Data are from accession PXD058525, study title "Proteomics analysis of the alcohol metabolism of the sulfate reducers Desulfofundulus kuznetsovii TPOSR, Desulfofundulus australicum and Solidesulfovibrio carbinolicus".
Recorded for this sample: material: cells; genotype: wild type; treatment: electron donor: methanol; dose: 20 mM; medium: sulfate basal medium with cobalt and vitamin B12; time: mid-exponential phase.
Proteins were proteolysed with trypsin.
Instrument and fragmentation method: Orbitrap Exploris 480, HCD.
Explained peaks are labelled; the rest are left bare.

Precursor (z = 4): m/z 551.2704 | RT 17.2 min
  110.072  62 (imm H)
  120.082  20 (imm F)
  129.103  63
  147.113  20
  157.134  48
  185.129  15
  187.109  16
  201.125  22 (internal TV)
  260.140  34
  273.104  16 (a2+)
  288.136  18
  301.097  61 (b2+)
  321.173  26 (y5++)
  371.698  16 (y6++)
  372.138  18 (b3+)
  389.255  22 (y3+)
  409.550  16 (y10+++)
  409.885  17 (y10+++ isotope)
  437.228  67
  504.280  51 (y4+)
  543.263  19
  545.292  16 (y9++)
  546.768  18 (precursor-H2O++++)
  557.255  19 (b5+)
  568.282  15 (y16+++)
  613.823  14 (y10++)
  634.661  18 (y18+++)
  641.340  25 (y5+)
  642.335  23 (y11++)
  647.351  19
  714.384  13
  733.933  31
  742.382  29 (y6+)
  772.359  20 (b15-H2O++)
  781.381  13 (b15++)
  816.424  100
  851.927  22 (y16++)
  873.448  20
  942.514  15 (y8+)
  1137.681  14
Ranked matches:
* M(diox)HAKGSGAFGHFTVTHDITR (90%)
PTMs: dioxidation on M1 | Calculated mass: 2201.0436 Da | Bond coverage: 12 of 19 | Measured neutral mass: 2201.052 Da | Residues whose order the peaks leave open: M1-H2, S6-F9, T13-V14, I18-R20